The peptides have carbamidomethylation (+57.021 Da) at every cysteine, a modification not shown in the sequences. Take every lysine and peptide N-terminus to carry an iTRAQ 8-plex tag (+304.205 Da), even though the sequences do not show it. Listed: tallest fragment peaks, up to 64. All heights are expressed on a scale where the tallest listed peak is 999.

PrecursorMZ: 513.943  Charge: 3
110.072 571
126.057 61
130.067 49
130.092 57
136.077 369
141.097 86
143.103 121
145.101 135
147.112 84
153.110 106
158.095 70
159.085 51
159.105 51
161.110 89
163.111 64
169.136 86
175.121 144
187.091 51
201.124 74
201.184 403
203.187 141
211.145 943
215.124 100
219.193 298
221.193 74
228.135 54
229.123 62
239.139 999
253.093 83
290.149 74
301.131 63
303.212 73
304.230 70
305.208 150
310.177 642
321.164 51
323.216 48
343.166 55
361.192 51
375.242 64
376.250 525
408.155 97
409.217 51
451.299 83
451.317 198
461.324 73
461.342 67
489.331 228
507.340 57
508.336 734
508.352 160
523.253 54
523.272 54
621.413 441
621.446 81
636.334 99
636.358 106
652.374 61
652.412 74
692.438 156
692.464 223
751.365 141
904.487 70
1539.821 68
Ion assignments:
mz,ion
175.121,y1
409.217,y3
523.253,y4
636.358,y5
751.365,y6
376.250,b1
489.331,b2
904.487,b5
158.095,y1-NH3
461.342,a2
1539.821,prec
110.072,imm H
136.077,imm Y
Leading candidate: ALYHDLNAYR 99%
Formula: C63[13C]7H106N19[15N]O19
Theoretical neutral mass: 1538.8148 Da
Share of listed intensity explained: 23%
Backbone bonds with an ion: 7 of 9
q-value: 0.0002

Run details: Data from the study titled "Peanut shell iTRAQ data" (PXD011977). The sample is from Arachis hypogaea. Experimental condition: run type: fraction series; material: shell; extract: high-pH reversed-phase peptide fraction; itraq channels: mixed treatment conditions. Digestion protease: trypsin. Acquisition was done on TripleTOF 5600.